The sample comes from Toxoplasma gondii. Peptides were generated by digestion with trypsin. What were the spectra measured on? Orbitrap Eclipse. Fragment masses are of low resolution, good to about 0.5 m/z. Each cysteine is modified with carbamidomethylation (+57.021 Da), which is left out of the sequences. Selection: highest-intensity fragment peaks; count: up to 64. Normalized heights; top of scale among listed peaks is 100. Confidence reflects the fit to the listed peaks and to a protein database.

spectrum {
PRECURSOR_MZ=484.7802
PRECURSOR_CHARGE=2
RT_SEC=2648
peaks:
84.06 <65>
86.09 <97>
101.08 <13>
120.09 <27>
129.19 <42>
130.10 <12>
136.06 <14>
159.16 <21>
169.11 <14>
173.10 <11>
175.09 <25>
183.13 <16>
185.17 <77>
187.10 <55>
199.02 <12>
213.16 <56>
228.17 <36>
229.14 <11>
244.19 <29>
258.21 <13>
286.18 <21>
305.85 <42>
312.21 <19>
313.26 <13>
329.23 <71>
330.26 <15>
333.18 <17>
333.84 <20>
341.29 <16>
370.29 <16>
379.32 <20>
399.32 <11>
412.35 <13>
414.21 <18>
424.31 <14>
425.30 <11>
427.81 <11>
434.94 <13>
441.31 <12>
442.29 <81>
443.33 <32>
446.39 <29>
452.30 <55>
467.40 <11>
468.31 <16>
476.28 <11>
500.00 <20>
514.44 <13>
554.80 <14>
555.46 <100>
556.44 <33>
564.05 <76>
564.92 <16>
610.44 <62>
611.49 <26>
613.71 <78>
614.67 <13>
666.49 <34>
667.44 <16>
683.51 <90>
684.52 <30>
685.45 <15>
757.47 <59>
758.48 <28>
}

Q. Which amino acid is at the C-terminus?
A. Arginine, written R.

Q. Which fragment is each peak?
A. y_1 (175.09) | y_3 (329.23) | y_4 (442.29) | y_5 (555.46) | y_6 (683.51) | b_2 (187.10) | b_3 (286.18) | b_4 (414.21) | y_3-NH3 (312.21) | b_2-H2O (169.11) | a_2 (159.16) | a_3 (258.21) | immonium L/I (86.09) | y_4 iso1 (443.33) | y_5 iso1 (556.44) | y_6 iso1 (684.52)

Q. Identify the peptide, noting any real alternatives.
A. DAVQIIPGR
Probability correct: 99%

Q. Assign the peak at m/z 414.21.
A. The ion observed at m/z 414.21 is b_4. It represents the first 4 residues (DAVQ), charge 1+.

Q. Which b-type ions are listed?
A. b2, b3 and b4.